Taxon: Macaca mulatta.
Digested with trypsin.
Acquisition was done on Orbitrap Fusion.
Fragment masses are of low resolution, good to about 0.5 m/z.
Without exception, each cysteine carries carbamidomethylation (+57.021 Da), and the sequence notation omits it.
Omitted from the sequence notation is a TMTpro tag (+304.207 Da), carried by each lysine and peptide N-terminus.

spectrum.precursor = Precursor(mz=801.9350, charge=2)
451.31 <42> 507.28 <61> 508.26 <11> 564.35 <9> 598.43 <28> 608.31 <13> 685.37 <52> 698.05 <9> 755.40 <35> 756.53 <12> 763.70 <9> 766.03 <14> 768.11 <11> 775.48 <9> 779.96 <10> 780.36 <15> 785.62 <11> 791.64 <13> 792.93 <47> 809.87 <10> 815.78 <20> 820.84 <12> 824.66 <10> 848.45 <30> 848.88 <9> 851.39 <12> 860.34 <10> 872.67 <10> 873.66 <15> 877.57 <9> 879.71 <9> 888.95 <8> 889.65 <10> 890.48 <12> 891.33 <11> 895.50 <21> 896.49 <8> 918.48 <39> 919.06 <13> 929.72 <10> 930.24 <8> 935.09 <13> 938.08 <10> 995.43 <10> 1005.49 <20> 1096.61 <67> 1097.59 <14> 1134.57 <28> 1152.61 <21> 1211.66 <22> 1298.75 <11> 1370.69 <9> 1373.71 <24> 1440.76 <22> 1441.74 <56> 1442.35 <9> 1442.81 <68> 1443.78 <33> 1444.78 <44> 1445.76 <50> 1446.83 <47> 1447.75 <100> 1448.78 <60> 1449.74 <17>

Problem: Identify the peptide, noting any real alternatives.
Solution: SDTFYSFK
Confidence: 0.99
Competing matches: none close

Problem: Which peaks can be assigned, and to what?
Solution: 451.31 = y1, 507.28 = b2, 508.26 = b2 iso1, 598.43 = y2, 608.31 = b3, 685.37 = y3, 755.40 = b4, 756.53 = b4 iso1, 792.93 = precursor-H2O++, 848.45 = y4, 890.48 = a5, 918.48 = b5, 995.43 = y5, 1005.49 = b6, 1096.61 = y6, 1097.59 = y6 iso1, 1134.57 = b7-H2O, 1152.61 = b7, 1211.66 = y7